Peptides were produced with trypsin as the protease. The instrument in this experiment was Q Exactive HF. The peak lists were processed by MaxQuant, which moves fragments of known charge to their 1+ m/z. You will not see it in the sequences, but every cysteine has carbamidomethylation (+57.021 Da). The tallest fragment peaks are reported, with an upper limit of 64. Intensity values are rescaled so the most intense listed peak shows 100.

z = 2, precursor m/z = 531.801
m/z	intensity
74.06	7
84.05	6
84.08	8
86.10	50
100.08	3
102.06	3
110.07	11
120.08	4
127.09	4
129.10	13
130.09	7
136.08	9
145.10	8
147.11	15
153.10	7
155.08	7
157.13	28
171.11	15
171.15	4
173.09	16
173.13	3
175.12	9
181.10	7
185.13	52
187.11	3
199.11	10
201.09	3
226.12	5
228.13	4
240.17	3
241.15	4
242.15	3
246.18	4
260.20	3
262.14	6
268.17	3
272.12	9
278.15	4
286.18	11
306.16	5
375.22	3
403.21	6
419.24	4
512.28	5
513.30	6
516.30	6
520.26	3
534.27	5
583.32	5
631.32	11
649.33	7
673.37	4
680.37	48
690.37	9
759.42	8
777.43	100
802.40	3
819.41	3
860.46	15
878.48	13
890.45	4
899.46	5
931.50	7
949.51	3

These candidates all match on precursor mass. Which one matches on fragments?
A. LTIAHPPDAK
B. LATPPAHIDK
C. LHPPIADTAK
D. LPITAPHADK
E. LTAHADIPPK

B (LATPPAHIDK). The matched b and y ions number 2 for A, 11 for B, 2 for C, 3 for D and 4 for E.

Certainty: almost certain
Fragment ions:
  74.06 imm(T)
  84.08 imm(K-NH3)
  86.10 imm(L/I)
  110.07 imm(H)
  129.10 y1-H2O
  130.09 y1-NH3
  145.10 int AT-CO
  147.11 y1
  155.08 int AT-H2O
  157.13 a2
  171.11 int TP-CO
  173.09 int AT
  181.10 int TP-H2O
  185.13 b2
  199.11 int TP
  262.14 y2
  268.17 b3-H2O
  286.18 b3
  306.16 int PAH
  375.22 y3
  403.21 int PPAH
  419.24 int PAHI
  512.28 y4
  516.30 int PPAHI
  534.27 int PAHID
  583.32 y5
  631.32 int PPAHID
  680.37 y6
  759.42 y7-H2O
  777.43 y7
  860.46 y8-H2O
  878.48 y8
  931.50 y9-H2O
  949.51 y9